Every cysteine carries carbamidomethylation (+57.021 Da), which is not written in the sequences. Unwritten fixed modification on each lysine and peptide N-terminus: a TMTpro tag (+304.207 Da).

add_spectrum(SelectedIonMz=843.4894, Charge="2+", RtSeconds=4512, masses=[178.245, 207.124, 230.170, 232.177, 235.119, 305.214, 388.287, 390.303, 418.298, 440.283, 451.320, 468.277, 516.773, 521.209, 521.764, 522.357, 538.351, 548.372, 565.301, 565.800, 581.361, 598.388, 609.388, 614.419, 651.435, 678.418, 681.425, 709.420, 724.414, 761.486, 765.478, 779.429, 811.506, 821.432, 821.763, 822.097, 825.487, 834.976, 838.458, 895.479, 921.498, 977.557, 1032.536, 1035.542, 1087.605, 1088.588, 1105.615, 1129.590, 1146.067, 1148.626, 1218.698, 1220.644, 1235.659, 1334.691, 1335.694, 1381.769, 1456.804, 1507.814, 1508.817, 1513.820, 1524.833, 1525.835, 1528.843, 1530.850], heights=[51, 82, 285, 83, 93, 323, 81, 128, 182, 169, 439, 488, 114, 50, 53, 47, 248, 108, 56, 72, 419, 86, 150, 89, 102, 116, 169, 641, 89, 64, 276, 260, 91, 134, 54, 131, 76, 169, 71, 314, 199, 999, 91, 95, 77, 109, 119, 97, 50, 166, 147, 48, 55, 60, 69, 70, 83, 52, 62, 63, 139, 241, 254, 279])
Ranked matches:
#1 YLQPDNLSK (confident)
Mods: only the fixed ones
Elemental formula: C64[13C]14H126N14[15N]4O22
Calculated monoisotopic mass: 1684.9645 Da
Error: -0.2 ppm
Share of listed intensity explained: 53%
Stretches of unproven order: P4-D5
Explained peaks:
| m/z | ion |
|---|---|
| 305.214 | cleaved tag |
| 440.283 | a1 |
| 451.320 | y1 |
| 468.277 | b1 |
| 538.351 | y2 |
| 581.361 | b2 |
| 651.435 | y3 |
| 681.425 | a3 |
| 709.420 | b3 |
| 765.478 | y4 |
| 834.976 | precursor-NH3 2+ |
| 921.498 | b5 |
| 977.557 | y6 |
| 1035.542 | b6 |
| 1087.605 | y7-H2O |
| 1088.588 | y7-NH3 |
| 1105.615 | y7 |
| 1148.626 | b7 |
| 1218.698 | y8 |
| 1235.659 | b8 |

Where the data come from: The sample was obtained from Homo sapiens. Cell pellets lysed in NP-40 buffer with protease and phosphatase inhibitors; 50 µg protein trypsin-digested, TMTpro labelled, fractionated, and analysed on an Orbitrap Fusion Lumos with MS2 acquisition. Experimental condition: strain: GSC456; material: glioblastoma stem cells; health: glioblastoma; fraction: 04. Digestion: trypsin. Acquisition details: instrument Orbitrap Fusion Lumos, fragmentation HCD.